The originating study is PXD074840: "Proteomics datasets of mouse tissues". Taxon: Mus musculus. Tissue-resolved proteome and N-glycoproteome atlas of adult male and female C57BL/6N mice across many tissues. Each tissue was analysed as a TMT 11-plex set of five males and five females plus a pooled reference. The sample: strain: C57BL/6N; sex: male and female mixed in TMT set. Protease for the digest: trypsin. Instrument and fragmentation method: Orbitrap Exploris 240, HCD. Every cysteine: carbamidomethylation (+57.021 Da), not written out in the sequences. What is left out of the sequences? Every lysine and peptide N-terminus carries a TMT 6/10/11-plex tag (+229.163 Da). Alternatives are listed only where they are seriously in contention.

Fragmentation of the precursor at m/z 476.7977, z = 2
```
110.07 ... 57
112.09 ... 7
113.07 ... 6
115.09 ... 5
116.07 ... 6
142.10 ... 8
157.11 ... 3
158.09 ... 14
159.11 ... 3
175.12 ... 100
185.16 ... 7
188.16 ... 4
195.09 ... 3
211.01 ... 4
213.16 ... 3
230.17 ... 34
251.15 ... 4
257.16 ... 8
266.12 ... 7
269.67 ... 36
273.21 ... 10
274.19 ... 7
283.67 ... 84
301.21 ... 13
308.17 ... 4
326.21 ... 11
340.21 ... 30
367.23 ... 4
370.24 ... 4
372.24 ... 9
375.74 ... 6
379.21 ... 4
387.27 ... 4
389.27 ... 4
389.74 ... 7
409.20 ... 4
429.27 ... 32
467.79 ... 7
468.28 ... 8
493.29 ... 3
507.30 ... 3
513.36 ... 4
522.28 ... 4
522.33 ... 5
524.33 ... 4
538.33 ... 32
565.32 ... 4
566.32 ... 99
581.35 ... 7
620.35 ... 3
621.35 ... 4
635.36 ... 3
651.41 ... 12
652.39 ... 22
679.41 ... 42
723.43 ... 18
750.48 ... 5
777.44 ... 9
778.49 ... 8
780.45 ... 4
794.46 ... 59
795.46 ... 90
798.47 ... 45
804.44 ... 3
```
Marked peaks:
175.12: y1
274.19: y2
387.27: y3
524.33: y4
581.35: y5
652.39: y6
301.21: b1
372.24: b2
429.27: b3
566.32: b4
283.67: b4++
679.41: b5
340.21: b5++
389.74: b6++
157.11: y1-H2O
158.09: y1-NH3
257.16: y2-NH3
370.24: y3-NH3
507.30: y4-NH3
635.36: y6-NH3
273.21: a1
538.33: a4
651.41: a5
467.79: p-H2O++
468.28: p-NH3++
185.16: int. LV-CO
195.09: int. GH
213.16: int. LV
251.15: int. HL
266.12: int. AGH
308.17: int. GHL
379.21: int. AGHL
110.07: H immonium
112.09: R-NH3 immonium
230.17: cleaved tag
Sequence: AAGHLVR
Certainty: 99%
PTMs: only the fixed ones
Elemental formula: C39[13C]4H74N13[15N]O10
Theoretical neutral mass: 951.5817 Da
Precursor error: -0.9 ppm
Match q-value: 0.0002
Neutral mass: 951.581 Da